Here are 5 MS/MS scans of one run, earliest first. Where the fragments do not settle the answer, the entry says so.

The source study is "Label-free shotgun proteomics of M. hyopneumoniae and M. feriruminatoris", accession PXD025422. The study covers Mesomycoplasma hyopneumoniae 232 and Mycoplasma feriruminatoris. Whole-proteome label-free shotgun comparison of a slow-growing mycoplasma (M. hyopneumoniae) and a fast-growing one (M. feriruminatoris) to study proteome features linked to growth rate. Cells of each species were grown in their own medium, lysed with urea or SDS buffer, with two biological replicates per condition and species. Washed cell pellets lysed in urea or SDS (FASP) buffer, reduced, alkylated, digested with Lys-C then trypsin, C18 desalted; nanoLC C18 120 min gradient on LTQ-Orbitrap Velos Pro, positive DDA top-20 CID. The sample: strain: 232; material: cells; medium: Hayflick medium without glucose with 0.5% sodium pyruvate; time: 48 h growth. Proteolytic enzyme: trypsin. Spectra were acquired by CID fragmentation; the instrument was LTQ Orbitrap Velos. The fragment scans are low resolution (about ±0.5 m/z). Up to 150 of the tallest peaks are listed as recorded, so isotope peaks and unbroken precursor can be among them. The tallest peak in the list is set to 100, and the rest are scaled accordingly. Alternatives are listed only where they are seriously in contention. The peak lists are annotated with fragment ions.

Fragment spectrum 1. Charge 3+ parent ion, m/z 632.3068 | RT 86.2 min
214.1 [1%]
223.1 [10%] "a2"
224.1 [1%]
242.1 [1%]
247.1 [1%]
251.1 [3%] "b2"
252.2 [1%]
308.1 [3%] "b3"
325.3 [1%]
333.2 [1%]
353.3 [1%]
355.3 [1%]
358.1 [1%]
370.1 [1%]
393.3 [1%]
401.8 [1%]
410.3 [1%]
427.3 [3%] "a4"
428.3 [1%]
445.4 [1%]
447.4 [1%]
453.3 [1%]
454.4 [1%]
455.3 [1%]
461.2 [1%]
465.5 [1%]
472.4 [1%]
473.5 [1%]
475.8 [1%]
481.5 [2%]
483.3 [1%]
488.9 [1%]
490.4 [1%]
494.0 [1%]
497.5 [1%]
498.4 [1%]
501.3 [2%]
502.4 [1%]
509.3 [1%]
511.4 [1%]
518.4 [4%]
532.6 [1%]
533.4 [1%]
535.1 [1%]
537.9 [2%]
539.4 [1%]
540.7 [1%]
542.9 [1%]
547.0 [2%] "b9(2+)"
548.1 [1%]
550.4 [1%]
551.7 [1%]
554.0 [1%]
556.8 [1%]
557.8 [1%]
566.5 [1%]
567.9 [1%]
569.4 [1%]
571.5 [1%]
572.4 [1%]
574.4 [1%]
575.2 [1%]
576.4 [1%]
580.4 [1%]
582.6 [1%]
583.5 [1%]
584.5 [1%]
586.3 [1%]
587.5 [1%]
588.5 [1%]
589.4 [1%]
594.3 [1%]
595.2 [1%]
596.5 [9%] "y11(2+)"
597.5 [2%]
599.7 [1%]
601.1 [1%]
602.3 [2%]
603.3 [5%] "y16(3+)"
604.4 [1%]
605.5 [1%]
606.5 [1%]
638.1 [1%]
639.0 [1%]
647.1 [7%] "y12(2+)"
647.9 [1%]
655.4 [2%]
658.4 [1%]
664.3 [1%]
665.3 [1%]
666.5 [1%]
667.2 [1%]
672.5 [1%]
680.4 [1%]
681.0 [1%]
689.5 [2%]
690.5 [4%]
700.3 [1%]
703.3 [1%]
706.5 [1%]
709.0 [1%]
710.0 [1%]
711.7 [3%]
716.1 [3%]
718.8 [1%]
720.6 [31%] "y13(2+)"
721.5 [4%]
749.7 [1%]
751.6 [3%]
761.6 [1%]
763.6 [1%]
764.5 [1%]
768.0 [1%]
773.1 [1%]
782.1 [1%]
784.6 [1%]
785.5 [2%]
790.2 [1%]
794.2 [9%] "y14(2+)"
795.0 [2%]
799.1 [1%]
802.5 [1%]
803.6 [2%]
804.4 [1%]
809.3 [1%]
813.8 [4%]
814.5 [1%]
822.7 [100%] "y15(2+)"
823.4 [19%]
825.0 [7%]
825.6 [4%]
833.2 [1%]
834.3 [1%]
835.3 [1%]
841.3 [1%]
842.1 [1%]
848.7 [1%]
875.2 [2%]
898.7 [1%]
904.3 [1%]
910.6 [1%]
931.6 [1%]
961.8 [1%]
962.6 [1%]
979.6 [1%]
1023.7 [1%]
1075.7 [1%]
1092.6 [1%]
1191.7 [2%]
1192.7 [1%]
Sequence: SYGFFTPYEFSGHGIGK with an M+1 precursor, 0.90
Chemical formula: C91H120N20O25; Share of listed intensity explained: 53%

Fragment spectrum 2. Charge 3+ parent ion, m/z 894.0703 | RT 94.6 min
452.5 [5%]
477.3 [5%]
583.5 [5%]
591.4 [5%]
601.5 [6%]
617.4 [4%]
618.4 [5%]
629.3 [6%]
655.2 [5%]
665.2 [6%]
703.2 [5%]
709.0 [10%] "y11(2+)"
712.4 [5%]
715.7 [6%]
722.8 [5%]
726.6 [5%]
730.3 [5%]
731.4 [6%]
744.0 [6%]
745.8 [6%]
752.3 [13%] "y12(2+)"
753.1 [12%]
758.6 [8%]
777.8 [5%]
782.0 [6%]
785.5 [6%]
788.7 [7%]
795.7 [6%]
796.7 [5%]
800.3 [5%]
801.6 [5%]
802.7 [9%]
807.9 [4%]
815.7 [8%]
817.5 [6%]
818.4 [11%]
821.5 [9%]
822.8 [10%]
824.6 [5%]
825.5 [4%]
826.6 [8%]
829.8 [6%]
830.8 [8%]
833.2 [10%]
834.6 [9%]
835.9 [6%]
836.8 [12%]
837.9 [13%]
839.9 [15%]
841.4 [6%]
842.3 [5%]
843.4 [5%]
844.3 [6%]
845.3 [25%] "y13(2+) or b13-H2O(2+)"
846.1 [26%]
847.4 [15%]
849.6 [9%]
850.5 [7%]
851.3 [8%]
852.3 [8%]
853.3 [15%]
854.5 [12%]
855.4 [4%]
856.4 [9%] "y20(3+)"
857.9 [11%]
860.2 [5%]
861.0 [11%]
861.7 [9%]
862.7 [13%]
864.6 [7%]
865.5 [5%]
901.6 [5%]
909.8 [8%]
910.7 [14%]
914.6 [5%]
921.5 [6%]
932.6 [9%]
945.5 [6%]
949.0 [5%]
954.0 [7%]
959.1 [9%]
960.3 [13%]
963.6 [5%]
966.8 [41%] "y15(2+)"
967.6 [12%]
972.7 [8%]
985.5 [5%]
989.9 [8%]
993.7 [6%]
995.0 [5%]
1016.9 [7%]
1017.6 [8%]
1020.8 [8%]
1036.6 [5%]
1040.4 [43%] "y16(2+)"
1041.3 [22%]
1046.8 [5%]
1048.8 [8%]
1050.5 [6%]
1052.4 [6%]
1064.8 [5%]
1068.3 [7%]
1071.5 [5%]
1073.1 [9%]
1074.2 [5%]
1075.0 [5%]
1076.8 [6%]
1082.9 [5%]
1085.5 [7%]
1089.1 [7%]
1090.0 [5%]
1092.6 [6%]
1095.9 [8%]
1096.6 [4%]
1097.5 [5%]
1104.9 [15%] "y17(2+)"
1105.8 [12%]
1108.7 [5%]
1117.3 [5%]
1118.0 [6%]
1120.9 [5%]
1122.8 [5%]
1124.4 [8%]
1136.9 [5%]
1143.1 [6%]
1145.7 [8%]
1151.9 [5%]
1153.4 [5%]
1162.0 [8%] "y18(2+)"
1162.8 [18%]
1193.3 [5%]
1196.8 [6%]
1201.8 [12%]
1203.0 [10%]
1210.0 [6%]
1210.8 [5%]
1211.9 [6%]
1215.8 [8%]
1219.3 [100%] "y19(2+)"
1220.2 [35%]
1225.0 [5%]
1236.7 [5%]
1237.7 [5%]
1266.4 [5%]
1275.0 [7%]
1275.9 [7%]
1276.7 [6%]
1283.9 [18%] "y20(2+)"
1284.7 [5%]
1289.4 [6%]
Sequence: IENDEFIEWSC(+57.02)HFNNYYGTLK with an M+1 precursor, 0.65; or IENDEFIEWSC(+57.02)HFN(+0.98)NYYGTLK, 0.20; or IENDEFIEWSC(+57.02)HFNN(+0.98)YYGTLK, 0.10; or IEN(+0.98)DEFIEWSC(+57.02)HFNNYYGTLK, 0.05

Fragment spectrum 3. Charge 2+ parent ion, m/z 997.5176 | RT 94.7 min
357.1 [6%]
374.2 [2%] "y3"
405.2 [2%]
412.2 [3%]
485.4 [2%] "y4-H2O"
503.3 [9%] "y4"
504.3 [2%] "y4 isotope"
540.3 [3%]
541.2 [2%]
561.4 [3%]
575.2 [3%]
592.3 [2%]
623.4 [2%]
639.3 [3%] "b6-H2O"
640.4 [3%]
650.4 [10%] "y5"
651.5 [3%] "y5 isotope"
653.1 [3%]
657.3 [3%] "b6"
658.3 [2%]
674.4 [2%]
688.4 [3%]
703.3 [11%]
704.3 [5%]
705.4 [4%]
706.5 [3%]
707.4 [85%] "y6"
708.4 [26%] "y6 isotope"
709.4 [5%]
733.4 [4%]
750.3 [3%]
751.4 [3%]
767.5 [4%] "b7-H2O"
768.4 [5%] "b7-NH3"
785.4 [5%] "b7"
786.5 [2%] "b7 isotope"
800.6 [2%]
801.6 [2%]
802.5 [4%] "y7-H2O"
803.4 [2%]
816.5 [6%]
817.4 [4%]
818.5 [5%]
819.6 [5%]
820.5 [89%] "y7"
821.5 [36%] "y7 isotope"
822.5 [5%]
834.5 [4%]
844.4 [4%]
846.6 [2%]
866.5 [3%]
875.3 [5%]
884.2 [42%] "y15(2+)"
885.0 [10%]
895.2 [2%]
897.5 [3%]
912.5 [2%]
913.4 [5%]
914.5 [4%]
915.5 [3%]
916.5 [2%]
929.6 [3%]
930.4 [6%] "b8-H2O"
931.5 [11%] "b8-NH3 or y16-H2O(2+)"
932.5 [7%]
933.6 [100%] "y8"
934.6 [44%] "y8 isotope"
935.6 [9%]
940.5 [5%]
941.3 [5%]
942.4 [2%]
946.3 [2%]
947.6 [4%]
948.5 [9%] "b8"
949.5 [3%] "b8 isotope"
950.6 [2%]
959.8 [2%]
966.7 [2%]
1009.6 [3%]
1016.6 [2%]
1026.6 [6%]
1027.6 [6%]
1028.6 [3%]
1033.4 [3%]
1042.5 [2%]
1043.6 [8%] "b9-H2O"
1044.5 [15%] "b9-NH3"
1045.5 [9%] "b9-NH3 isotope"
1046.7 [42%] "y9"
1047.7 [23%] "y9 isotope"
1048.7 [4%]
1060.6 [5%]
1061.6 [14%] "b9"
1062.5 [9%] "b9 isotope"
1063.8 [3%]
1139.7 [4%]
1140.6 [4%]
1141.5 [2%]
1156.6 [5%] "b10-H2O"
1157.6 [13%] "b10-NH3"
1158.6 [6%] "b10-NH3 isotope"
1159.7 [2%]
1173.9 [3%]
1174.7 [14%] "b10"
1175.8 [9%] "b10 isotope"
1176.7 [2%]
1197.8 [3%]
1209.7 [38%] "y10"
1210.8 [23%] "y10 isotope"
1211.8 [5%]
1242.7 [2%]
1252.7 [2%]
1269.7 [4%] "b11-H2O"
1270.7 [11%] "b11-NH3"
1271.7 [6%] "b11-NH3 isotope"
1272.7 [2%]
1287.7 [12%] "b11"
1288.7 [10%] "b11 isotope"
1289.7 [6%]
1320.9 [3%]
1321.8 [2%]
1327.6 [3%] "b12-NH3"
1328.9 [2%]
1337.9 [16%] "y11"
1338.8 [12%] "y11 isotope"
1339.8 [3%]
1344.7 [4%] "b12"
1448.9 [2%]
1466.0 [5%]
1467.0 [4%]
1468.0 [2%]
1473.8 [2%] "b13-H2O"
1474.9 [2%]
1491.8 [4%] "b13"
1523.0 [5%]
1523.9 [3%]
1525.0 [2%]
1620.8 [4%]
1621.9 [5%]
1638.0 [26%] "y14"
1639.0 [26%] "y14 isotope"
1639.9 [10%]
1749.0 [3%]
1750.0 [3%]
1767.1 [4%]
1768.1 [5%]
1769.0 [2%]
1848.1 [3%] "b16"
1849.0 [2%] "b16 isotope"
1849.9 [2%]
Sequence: NLEN(+0.98)GQQYIILGFEQVK, 0.95
Chemical formula: C90H140N22O29; Share of listed intensity explained: 71%

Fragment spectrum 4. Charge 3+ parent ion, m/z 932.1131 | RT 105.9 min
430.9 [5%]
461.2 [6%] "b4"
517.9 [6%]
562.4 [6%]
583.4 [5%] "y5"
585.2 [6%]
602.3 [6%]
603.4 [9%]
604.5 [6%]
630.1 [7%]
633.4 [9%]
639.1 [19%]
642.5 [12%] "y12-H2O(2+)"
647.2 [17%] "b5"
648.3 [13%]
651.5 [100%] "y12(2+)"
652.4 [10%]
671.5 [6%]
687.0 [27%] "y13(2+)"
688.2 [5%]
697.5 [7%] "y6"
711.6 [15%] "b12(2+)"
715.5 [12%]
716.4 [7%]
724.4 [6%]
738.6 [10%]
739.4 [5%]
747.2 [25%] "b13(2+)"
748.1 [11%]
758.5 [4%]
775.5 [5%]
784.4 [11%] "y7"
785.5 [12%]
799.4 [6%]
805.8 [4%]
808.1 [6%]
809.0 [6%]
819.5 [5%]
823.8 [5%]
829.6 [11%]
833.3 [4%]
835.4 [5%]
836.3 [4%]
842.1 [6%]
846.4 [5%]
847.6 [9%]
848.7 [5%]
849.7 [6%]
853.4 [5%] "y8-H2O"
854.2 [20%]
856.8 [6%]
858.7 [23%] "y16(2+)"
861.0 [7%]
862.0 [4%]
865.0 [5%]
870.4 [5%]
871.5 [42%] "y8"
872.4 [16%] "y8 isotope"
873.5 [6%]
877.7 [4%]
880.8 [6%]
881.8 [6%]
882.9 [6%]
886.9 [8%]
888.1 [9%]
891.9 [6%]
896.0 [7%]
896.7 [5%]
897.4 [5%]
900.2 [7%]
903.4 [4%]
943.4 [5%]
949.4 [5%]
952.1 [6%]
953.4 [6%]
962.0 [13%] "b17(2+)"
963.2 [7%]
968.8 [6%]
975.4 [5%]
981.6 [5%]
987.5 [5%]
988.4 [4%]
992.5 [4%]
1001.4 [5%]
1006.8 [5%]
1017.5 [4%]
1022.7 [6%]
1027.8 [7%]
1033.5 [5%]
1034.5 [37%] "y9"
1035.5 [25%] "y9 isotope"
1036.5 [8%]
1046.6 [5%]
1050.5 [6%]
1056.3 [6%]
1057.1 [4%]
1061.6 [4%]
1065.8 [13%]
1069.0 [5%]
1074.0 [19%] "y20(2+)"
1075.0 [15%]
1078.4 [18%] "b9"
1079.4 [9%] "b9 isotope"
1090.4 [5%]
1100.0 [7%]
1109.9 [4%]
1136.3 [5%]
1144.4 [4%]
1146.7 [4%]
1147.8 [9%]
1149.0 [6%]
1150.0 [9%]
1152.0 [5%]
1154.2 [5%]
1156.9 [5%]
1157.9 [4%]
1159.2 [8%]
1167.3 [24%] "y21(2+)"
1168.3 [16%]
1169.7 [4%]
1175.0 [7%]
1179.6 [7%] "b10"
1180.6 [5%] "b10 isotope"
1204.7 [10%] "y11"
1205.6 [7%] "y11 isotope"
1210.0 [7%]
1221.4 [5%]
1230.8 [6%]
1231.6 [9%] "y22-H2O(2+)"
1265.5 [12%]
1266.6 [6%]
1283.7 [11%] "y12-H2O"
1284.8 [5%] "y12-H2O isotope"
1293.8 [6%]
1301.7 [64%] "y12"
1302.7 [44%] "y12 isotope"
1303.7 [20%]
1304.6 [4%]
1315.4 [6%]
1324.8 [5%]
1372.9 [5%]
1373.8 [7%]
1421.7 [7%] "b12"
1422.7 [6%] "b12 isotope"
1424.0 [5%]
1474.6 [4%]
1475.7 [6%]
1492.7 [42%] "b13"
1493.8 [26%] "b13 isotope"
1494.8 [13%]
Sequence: TDPFWGNIFTNQAPGLYSSNTFSTK with an M+1 precursor, 0.98
Chemical formula: C128H181N31O40; Share of listed intensity explained: 47%

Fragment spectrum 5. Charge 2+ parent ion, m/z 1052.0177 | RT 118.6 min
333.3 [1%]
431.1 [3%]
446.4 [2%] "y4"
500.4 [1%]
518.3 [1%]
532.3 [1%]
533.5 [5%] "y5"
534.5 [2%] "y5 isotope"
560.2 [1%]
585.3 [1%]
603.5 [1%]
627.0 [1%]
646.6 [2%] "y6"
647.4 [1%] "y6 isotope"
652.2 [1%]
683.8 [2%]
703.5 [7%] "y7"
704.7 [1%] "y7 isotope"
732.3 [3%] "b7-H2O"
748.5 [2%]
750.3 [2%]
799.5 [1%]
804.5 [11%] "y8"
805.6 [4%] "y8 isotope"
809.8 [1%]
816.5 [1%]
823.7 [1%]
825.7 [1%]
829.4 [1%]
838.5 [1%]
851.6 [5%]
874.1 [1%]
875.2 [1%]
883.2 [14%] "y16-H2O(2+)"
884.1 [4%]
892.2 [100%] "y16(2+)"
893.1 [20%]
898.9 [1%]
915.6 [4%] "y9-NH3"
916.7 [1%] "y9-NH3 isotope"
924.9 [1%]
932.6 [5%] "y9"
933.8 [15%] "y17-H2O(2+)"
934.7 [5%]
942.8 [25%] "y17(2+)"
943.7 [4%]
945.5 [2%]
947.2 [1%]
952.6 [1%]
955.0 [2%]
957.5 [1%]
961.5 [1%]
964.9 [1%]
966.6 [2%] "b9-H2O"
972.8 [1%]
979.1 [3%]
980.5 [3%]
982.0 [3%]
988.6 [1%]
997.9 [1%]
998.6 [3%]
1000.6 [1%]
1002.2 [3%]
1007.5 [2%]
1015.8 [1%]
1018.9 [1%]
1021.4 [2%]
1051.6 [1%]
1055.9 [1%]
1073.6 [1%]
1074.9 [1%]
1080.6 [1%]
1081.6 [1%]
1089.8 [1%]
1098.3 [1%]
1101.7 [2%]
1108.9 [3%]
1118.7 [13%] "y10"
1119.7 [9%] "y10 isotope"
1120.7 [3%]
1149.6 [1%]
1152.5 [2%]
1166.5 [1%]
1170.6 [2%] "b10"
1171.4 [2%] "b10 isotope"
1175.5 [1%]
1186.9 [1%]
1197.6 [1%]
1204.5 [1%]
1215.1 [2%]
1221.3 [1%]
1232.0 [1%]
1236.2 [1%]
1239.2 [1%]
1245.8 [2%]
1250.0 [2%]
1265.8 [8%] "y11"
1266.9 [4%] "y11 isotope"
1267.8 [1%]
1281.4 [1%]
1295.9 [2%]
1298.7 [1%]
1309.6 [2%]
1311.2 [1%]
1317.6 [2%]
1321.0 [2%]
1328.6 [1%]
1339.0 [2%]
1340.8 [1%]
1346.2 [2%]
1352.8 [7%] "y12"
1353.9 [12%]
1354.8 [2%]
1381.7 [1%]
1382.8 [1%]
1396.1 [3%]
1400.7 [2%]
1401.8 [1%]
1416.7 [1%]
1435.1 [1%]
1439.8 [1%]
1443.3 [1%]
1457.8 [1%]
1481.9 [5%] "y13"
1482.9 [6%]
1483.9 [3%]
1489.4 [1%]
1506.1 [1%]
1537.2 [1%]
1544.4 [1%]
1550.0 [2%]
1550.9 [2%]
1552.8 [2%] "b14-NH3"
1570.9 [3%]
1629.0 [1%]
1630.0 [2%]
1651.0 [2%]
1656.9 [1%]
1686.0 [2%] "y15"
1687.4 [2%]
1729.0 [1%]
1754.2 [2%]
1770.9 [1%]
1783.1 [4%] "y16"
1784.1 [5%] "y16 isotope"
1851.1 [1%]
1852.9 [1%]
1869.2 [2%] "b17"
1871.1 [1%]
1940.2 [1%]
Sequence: SMTPGFESFWQTGLSLVSK with an M+1 precursor, 0.99
Chemical formula: C96H144N22O29S; Share of listed intensity explained: 56%